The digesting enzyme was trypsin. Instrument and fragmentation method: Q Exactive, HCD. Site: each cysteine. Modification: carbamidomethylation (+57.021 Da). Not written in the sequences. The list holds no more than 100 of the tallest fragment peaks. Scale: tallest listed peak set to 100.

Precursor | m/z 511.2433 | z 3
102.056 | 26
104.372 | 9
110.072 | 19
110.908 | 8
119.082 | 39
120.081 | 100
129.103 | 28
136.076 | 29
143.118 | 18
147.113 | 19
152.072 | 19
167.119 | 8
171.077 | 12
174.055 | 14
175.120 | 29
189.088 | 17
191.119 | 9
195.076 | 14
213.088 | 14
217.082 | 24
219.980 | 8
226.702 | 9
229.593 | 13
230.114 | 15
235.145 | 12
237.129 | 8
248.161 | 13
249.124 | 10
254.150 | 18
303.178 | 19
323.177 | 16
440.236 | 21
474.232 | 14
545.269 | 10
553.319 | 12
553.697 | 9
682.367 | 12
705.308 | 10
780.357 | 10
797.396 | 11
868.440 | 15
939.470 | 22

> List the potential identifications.
1) TQSEFAADELHQR, 99%

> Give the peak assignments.
y1 175.120
y2 303.178
y3 440.236
y4 553.319
y5 682.367
y6 797.396
y7 868.440
y8 939.470
b2 230.114
y6-17 780.357
b2-17 213.088
int(SE-28) 189.088
int(SE) 217.082
imm(E) 102.056
imm(H) 110.072
imm(F) 120.081

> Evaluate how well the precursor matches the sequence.
Referenced to the computed m/z of 511.2427, the error is +1.2 ppm.